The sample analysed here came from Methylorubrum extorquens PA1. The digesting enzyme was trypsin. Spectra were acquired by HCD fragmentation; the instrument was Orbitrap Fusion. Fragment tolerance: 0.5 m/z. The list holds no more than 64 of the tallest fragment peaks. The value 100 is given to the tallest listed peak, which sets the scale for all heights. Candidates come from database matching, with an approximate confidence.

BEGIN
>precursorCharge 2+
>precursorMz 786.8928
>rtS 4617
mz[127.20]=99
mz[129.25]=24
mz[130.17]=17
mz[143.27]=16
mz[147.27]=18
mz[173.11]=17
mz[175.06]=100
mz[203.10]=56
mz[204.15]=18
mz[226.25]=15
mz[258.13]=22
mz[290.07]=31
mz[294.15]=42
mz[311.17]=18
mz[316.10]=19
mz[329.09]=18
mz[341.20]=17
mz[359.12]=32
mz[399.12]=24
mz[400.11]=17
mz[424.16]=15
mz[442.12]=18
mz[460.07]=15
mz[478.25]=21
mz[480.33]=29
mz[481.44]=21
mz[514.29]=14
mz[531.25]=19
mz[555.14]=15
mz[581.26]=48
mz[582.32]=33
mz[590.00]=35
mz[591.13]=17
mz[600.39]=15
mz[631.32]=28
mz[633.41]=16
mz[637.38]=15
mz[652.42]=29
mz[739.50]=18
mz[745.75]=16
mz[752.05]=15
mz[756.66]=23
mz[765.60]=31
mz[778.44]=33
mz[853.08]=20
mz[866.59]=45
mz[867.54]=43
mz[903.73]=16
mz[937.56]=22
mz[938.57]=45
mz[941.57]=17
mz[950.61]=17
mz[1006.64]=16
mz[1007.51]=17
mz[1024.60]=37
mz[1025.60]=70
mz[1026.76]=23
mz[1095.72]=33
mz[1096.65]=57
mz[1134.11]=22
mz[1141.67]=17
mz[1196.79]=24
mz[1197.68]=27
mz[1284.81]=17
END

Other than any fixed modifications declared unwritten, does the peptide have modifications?
No, there is none to report.

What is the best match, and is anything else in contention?
AMSSTASATLATWFK (confidence 99%)

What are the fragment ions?
147.27,y1
294.15,y2
480.33,y3
581.26,y4
652.42,y5
765.60,y6
866.59,y7
937.56,y8
1024.60,y9
1095.72,y10
1196.79,y11
203.10,b2
290.07,b3
478.25,b5
129.25,y1-H2O
1006.64,y9-H2O
1007.51,y9-NH3
359.12,b4-H2O
531.25,b6-H2O
175.06,a2